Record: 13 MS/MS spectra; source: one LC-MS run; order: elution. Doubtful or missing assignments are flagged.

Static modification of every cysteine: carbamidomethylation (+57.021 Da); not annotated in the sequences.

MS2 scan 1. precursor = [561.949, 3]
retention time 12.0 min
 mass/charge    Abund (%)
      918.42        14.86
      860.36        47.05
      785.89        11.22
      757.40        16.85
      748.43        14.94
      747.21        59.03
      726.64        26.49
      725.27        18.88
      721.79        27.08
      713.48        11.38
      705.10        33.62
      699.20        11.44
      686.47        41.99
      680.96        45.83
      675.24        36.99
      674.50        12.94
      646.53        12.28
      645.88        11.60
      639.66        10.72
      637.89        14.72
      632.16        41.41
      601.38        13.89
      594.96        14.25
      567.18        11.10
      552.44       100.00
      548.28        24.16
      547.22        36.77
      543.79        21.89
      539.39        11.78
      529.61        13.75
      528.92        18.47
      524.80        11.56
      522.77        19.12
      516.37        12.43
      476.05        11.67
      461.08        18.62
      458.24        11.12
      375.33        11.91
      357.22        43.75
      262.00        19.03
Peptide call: IGAAGIGNSHEGSSTTPK
Chance of being right: 90%
Explained intensity: 13%
Annotated peaks:
458.24 → y(14)³⁺
601.38 → y(12)²⁺
686.47 → y(14)²⁺
721.79 → y(15)²⁺
757.40 → y(16)²⁺
785.89 → y(17)²⁺

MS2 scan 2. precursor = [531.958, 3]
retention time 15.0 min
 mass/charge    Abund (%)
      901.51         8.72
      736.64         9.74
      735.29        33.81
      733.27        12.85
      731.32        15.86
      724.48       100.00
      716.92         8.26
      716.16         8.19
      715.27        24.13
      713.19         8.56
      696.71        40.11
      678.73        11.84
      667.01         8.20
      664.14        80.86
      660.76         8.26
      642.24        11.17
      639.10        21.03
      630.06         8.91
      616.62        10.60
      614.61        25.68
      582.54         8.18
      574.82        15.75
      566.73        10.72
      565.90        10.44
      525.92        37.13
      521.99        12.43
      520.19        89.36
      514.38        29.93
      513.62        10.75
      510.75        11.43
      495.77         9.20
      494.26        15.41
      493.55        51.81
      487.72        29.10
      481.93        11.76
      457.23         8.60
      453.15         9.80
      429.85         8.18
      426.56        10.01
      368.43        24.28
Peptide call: no peptide assigned

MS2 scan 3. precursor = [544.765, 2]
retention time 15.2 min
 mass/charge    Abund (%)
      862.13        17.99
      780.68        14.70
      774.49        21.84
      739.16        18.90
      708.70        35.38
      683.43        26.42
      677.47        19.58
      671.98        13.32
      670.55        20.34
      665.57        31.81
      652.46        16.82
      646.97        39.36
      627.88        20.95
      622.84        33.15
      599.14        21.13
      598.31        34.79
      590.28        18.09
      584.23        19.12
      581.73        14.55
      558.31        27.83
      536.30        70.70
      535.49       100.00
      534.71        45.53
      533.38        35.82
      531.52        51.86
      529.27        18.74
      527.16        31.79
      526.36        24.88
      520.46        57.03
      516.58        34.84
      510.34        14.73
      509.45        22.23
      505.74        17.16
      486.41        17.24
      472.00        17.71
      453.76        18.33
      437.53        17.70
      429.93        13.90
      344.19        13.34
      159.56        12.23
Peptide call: not identified

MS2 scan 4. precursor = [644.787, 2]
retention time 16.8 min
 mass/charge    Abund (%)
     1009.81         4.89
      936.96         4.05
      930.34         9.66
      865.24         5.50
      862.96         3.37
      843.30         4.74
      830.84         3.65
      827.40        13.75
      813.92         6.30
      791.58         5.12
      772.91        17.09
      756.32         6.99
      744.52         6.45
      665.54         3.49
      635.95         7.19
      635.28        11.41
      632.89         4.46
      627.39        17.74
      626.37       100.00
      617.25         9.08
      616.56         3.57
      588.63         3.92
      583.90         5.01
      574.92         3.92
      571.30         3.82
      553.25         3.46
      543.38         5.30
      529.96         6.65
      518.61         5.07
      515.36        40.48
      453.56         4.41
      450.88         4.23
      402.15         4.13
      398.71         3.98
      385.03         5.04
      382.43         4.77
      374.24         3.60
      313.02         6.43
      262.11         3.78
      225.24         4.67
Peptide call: NFEAAYNQM(ox)GK
Chance of being right: 90%
Explained intensity: 22% | Source protein: Extracellular protein, membrane-anchored (lp_2812, F9URS4) | Residues: 237-247
Annotated peaks:
262.11 → b(2)
374.24 → b(3)-NH3
515.36 → b(5)-H2O
635.28 → precursor-H2O²⁺
756.32 → y(6)
827.40 → y(7)

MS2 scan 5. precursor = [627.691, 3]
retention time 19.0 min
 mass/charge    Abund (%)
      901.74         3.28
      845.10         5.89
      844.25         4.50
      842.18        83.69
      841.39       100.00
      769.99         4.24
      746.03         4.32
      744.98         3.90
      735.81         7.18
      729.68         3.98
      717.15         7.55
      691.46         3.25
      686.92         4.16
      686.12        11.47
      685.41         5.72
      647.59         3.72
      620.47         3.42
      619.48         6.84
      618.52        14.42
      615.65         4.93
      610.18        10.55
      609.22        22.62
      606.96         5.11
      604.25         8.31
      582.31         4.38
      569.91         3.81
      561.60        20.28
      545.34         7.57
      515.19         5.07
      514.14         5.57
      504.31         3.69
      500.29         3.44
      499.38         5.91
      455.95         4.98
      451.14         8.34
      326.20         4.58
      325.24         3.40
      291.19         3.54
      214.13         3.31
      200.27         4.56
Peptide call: AKPDVVIAADTAQVKQAR
Chance of being right: 65%
Annotated peaks:
200.27 → b(2)
451.14 → y(8)²⁺
561.60 → y(16)³⁺
604.25 → y(17)³⁺
686.12 → y(13)²⁺
841.39 → y(16)²⁺

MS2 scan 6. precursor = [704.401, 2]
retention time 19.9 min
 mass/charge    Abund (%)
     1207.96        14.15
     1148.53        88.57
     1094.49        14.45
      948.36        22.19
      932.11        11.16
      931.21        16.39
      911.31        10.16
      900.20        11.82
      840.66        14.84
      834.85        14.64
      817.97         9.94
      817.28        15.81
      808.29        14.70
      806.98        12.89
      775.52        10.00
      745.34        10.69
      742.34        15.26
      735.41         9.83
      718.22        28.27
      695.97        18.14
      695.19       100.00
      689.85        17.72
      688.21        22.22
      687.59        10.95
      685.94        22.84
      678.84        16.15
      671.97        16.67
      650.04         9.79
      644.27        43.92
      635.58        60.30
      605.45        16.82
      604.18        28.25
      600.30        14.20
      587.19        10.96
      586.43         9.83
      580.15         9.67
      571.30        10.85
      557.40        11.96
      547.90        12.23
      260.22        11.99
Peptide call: TVIYNVTNKDIK
Chance of being right: 90%
Explained intensity: 42% | Source protein: Cell surface protein, CscA/DUF916 family (lp_3678, F9ULM1) | Residues: 75-86
Annotated peaks:
260.22 → y(2)
547.90 → y(9)²⁺
600.30 → y(5)-NH3
604.18 → y(10)²⁺
695.19 → precursor-H2O²⁺
718.22 → y(6)
817.28 → y(7)
931.21 → y(8)
932.11 → y(8) M+1
1094.49 → y(9)
1148.53 → b(10)

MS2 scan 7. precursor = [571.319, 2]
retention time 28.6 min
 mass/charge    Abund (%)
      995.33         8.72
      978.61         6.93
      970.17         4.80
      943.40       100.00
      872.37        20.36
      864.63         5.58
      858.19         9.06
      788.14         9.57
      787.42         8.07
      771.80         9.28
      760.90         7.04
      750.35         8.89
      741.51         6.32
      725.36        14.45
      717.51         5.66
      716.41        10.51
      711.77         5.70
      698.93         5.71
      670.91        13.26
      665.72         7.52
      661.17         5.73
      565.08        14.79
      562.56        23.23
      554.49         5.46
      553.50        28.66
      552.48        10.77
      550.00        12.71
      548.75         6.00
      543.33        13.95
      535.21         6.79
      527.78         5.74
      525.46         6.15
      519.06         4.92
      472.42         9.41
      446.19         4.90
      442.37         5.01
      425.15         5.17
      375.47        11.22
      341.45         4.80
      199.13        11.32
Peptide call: VVAFSNTYLK
Chance of being right: 80%
Annotated peaks:
199.13 → b(2)
472.42 → y(8)²⁺
562.56 → precursor-H2O²⁺
725.36 → y(6)
872.37 → y(7)
943.40 → y(8)
978.61 → b(9)-NH3
995.33 → b(9)

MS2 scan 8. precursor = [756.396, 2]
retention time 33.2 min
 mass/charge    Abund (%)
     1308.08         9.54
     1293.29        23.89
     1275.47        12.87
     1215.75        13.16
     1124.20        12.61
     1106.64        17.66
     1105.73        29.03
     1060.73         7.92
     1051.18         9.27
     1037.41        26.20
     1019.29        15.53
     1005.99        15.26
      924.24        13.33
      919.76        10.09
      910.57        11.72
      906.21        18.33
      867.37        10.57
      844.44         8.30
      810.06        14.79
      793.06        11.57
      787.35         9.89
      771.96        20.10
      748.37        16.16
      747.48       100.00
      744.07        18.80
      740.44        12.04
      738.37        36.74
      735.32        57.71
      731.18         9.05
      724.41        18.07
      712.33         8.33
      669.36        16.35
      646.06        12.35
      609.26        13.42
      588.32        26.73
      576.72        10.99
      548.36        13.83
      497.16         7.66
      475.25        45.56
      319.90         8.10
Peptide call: AM(ox)TSQEIFLSQIK
Chance of being right: 99%
Explained intensity: 49% | Source protein: Cell wall hydrolase/muramidase (acm2, F9URD9) | Residues: 240-252
Annotated peaks:
319.90 → b(3)
475.25 → y(4)
588.32 → y(5)
646.06 → b(6)-H2O
735.32 → y(6)
747.48 → precursor-H2O²⁺
906.21 → b(8)-H2O
924.24 → b(8)
1019.29 → b(9)-H2O
1037.41 → b(9)
1105.73 → y(9)
1106.64 → y(9) M+1

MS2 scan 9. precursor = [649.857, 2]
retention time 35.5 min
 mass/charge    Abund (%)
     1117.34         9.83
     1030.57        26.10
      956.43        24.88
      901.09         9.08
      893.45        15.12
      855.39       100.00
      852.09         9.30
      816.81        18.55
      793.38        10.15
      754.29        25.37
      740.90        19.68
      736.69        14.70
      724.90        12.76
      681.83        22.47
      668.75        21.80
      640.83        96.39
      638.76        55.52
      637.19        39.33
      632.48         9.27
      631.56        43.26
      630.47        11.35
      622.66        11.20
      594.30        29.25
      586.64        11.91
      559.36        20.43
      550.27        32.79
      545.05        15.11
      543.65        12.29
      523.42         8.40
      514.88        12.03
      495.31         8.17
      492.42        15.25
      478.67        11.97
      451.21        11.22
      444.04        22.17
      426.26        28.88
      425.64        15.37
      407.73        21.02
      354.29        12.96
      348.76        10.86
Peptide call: AGTLTPTFKLSY
Chance of being right: 75%
Annotated peaks:
426.26 → b(5)-H2O
444.04 → b(5)
478.67 → y(8)²⁺
640.83 → precursor-H2O²⁺
855.39 → y(7)
956.43 → y(8)
1030.57 → b(10)

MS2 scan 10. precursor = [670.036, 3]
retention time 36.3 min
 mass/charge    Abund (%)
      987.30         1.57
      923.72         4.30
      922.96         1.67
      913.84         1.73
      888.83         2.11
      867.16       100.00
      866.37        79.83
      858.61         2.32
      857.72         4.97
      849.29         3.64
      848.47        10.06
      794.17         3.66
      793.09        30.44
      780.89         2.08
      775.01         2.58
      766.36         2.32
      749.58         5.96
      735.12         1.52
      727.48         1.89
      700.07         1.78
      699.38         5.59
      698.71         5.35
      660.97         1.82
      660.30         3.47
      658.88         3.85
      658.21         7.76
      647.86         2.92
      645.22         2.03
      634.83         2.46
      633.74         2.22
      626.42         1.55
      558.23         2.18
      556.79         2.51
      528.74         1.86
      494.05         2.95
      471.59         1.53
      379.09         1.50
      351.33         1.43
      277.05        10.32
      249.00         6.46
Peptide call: YLFSTPYIYSKSQLAVK
Chance of being right: 90%
Explained intensity: 40% | Source protein: Cystine ABC transporter, substrate binding protein (lp_3209, F9UTB5) | Residues: 119-135
Annotated peaks:
277.05 → b(2)
558.23 → y(5)
645.22 → y(6)
749.58 → y(13)²⁺
780.89 → b(13)-H2O²⁺
793.09 → y(14)²⁺
866.37 → y(15)²⁺

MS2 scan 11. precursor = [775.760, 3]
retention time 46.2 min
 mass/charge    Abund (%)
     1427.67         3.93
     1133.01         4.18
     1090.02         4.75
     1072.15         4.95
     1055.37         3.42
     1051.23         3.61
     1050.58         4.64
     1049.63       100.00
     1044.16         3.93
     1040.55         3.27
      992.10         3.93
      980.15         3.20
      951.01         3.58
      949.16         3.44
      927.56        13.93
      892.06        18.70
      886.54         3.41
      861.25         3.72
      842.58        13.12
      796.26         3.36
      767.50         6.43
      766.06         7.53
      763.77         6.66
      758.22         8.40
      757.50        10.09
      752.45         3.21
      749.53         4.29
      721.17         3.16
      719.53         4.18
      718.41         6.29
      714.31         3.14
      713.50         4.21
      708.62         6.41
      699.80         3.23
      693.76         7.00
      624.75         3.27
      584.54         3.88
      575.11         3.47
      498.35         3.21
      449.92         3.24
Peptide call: NLDEAVEELTLISGQKPLVTR
Chance of being right: 90%
Explained intensity: 51% | Source protein: Large ribosomal subunit protein uL5 (rplE, Q88XX4) | Residues: 50-70
Annotated peaks:
449.92 → y(8)²⁺
842.58 → y(15)²⁺
892.06 → y(16)²⁺
927.56 → y(17)²⁺
992.10 → y(18)²⁺
1049.63 → y(19)²⁺
1427.67 → b(13)

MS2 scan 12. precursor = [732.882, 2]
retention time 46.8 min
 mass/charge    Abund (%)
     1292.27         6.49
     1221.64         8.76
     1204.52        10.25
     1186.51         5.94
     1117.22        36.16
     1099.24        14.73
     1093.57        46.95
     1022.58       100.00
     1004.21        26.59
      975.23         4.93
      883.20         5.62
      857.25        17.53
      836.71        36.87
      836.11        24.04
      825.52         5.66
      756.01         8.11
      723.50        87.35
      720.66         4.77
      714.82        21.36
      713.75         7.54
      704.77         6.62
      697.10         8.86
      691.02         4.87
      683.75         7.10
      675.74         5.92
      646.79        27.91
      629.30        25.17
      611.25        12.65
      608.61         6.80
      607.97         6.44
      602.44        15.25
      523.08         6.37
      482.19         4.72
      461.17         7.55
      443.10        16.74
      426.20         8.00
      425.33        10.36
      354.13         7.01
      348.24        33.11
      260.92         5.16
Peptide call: TAAQAWLDFISNK
Chance of being right: 99%
Explained intensity: 71% | Source protein: Maltodextrin-binding protein (mdxE, F9USY7) | Residues: 313-325
Annotated peaks:
260.92 → y(2)
348.24 → y(3)
354.13 → b(4)-H2O
425.33 → b(5)-H2O
443.10 → b(5)
461.17 → y(4)
602.44 → y(10)-H2O²⁺
611.25 → b(6)-H2O or y(10)²⁺
629.30 → b(6)
646.79 → y(11)²⁺
723.50 → y(6)
836.71 → y(7)
857.25 → b(8)
1004.21 → b(9)
1022.58 → y(8)
1093.57 → y(9)
1186.51 → b(11)-H2O
1204.52 → b(11)
1221.64 → y(10)

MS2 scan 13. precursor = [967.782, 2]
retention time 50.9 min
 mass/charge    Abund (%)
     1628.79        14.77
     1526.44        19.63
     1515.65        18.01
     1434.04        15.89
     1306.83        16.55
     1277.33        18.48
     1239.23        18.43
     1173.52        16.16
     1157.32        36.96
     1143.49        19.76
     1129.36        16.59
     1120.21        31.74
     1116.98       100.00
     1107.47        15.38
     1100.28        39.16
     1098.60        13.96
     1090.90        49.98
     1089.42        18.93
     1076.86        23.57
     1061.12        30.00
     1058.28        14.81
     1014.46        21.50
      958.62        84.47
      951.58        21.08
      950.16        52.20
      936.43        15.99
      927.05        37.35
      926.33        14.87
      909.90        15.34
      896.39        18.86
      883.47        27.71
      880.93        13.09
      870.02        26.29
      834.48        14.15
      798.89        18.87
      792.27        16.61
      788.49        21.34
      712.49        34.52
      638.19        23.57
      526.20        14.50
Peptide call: unassigned

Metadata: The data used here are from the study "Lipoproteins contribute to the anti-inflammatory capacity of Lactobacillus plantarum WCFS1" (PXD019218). Species of origin: Lactiplantibacillus plantarum WCFS1. Lactobacillus plantarum WCFS1 wild type and its lgt (prolipoprotein diacylglyceryl transferase) deletion mutant were compared by proteomics of culture supernatant proteins. The aim was to see how loss of lipoprotein acylation changes the secreted proteins, including release of lipoproteins. The sample: strain: WCFS1; material: culture supernatant proteins; medium: chemically defined medium; extract: TCA precipitation, SDS-PAGE gel slices; genotype: lgt deletion mutant; fraction: gel slice 5. The sample was digested using trypsin. Precursors were fragmented using CID; instrument: LTQ Orbitrap. MS2 resolution: low (0.5 m/z tolerance).